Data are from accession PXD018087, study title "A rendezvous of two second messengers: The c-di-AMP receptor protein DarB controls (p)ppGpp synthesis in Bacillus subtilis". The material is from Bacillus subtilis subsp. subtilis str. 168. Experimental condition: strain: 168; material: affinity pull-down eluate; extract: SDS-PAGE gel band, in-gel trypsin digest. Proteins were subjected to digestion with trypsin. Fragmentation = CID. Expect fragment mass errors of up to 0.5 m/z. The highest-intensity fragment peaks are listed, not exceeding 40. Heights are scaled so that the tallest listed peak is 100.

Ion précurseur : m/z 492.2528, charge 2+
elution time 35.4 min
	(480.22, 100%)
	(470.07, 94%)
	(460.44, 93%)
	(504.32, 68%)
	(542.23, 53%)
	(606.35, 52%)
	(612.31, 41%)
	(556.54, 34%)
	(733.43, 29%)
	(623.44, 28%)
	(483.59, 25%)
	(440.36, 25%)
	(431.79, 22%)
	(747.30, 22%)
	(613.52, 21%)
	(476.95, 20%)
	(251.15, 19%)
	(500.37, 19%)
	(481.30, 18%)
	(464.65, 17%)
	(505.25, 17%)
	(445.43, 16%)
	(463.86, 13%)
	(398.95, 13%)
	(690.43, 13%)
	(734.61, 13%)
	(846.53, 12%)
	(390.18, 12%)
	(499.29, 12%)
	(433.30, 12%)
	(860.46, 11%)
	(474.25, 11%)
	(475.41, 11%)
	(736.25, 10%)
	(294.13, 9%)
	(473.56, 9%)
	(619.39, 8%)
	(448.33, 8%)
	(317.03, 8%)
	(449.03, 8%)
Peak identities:
480.22	b(4)
504.32	y(4)
733.43	y(6)
251.15	b(2)
481.30	b(4) 13C
505.25	y(4) 13C
690.43	b(6)
734.61	y(6) 13C
846.53	y(7)
294.13	y(2)
619.39	y(5)
Candidate: HINDPIM[Oxidation]K [firm]
Mods: oxidation on M7; Formula: C42H70N12O13S; Calculated monoisotopic mass: 982.4906 Da; Mass error: +0.5 ppm; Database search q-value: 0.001; From protein: Cyclic di-AMP receptor B (darB, O31698); Location: 98-105; Protein's organism: Bacillus subtilis; Observed mass: 982.491 Da; Specificity: one end was not made by the enzyme